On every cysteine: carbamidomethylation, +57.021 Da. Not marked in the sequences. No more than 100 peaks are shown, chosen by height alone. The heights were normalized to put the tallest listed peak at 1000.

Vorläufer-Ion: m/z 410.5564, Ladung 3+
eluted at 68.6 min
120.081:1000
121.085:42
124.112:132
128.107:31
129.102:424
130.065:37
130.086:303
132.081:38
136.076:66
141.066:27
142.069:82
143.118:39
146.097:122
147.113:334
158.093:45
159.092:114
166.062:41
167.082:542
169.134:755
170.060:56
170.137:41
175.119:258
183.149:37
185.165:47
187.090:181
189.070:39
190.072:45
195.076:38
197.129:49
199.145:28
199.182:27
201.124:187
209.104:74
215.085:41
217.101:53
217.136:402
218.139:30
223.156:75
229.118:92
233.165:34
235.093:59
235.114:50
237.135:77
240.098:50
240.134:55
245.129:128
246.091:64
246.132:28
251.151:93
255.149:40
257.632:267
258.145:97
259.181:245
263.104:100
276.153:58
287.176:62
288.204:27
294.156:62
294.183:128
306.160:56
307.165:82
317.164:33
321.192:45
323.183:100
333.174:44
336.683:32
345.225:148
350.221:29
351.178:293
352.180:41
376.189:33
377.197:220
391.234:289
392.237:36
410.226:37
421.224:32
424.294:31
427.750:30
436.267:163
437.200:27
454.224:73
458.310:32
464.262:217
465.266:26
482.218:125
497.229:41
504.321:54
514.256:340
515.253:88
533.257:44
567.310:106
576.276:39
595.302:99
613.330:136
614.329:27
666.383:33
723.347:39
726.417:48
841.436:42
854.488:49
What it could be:
  LMMGGVHIPFK [confident, 99%]
Modified residues: none
Theoretical neutral mass: 1228.6461 Da
Explained intensity: 34%
Backbone bonds with an ion: 7 of 10
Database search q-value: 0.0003
Measured neutral mass: 1228.647 Da
Order not shown by the fragments: L1-M2, G4-V6
Labelled peaks:
y1 147.113
y2 294.183
y3 391.234
y4 504.321
y5^2 321.192
y8 854.488
y8^2 427.750
b2 245.129
y1-H2O 129.102
y1-NH3 130.086
a2 217.136
internal MGG 246.091
internal GVH 294.156
internal VHI 350.221
internal GGVH 351.178
Imm-F 120.081
Imm-F iso1 121.085
a2 iso1 218.139
b2 iso1 246.132
internal GGVH iso1 352.180
y3 iso1 392.237

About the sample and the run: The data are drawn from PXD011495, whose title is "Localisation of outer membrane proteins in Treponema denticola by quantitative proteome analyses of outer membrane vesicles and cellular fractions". Source species: Treponema denticola ATCC 35405. Cleaved with trypsin. Fragmentation by HCD; spectra measured on Q Exactive.